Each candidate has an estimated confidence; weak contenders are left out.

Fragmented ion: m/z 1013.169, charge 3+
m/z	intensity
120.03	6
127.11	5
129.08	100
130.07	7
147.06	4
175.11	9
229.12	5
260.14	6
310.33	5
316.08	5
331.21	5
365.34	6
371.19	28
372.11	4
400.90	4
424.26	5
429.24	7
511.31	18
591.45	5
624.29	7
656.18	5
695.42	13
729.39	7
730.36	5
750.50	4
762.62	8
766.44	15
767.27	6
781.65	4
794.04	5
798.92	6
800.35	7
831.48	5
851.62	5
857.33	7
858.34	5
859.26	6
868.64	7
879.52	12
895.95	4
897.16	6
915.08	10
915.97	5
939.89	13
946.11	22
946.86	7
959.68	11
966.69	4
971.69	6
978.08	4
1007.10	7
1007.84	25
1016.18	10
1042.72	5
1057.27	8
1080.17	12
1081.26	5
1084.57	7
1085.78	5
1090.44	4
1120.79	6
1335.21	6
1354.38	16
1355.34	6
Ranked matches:
- AMKPMSIVC[Carbamidomethyl]NIGHFDSEIQIAALSNYK (0.99)
Calculated mass: 3036.4871 Da; Explained intensity: 58%; Bonds covered: 15 of 26; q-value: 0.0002; Precursor neutral mass: 3036.485 Da; Order not shown by the fragments: A1-M2, P4-G12, H13-F14, S16-E17
Explained peaks:
147.06,y1
310.33,y2
424.26,y3
511.31,y4
624.29,y5
695.42,y6
766.44,y7
879.52,y8
1120.79,y10
868.64,y15(2+)
1354.38,y24(2+)
946.11,y25(3+)
331.21,b3
794.04,b14(2+)
851.62,b15(2+)
959.68,b17(2+)
1016.18,b18(2+)
1080.17,b19(2+)
129.08,y1-18
939.89,y25-18(3+)
371.19,b7-18(2+)
175.11,a2
120.03,imm. F
767.27,y7 13C

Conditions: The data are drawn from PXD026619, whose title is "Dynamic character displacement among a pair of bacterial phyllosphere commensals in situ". The study's record names Rhizobium sp. Leaf68 and Sphingomonas sp. Leaf257. Protease used: trypsin. These are HCD spectra acquired on Orbitrap Fusion. Fragment masses are of low resolution, good to about 0.5 m/z.